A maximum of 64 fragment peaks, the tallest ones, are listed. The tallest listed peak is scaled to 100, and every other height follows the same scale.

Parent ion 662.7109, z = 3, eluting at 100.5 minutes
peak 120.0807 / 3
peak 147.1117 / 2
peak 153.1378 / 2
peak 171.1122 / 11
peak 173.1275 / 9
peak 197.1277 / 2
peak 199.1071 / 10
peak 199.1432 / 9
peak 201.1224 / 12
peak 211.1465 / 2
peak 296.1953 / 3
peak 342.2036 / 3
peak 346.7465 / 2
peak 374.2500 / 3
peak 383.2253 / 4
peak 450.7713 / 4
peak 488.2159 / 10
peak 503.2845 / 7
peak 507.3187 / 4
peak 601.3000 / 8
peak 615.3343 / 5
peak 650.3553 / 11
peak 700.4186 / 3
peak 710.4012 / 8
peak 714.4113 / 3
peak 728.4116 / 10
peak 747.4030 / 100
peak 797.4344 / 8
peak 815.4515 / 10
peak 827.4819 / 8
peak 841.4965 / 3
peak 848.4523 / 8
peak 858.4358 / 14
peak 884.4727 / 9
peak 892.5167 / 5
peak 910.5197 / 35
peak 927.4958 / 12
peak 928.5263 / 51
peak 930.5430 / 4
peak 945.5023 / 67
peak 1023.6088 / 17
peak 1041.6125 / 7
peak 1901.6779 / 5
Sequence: ISLSIK[Butyryl]DTLPTPFENIK
Confidence in the match: 0.80
Measured neutral mass: 1985.111 Da
Fragment assignments:
* 747.4030 = y6
* 945.5023 = y8
* 928.5263 = b8
* 910.5197 = b8-H2O
* 1023.6088 = b9-H2O
* 201.1224 = b2
* 927.4958 = y8-H2O
* 171.1122 = int. PT-CO
* 650.3553 = y5
* 488.2159 = int. PFEN
* 199.1071 = int. PT
* 173.1275 = a2
* 601.3000 = int. PFENI
* 848.4523 = y7
* 827.4819 = b7
* 503.2845 = y4
* 1041.6125 = b9
* 383.2253 = b4-H2O
* 296.1953 = b3-H2O
* 120.0807 = immonium F
* 147.1117 = y1

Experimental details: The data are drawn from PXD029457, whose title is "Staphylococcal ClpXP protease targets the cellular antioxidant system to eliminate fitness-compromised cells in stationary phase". Species: Staphylococcus aureus. Cleavage enzyme: trypsin. The mass spectrometer used for acquisition was Orbitrap Fusion Lumos.